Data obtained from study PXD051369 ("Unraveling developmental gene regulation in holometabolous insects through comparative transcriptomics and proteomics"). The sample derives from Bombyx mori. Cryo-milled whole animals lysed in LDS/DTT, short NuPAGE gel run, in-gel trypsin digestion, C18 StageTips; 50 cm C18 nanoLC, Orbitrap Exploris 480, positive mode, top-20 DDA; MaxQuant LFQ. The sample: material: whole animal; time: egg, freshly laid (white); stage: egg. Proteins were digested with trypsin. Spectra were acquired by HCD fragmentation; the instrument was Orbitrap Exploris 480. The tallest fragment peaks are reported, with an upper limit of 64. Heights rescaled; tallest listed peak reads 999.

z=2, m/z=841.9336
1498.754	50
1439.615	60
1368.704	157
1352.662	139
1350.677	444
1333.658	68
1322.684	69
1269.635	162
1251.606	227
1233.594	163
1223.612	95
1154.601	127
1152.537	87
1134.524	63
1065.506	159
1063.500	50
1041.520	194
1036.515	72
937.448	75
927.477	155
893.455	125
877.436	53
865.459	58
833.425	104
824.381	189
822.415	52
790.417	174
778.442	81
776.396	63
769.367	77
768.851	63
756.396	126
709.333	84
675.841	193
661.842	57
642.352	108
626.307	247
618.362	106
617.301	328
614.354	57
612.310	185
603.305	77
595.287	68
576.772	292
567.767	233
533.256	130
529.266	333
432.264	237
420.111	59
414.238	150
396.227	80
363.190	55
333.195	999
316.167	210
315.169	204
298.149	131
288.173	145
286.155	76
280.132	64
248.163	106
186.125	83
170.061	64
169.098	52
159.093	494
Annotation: W immonium 159.093, internal-VW 286.155, b2 315.169, y2-17 316.167, y2 333.195, b3-18 396.227, b3 414.238, y3 432.264, b4 529.266, b9(2+) 533.256, b10-18(2+) 567.767, b10(2+) 576.772, a5 614.354, b11-18(2+) 617.301, y5 618.362, b11(2+) 626.307, b5 642.352, b12(2+) 675.841, b6 756.396, y7 790.417, parent-17(2+) 833.425, a7 865.459, b7 893.455, y8 927.477, y9 1041.520, b9 1065.506, b10-18 1134.524, b10 1152.537, y10 1154.601, a11 1223.612, b11-18 1233.594, b11 1251.606, y11 1269.635, a12 1322.684, b12-17 1333.658, b12 1350.677, y12 1368.704
Interpretation: K[+57.0215]EVDINHGDSVVWK (confidence 55%) or [+57.0215]-KEVDINHGDSVVWK (confidence 30%)
Too few site-determining ions to place the modification firmly.
Organism: Bombyx mori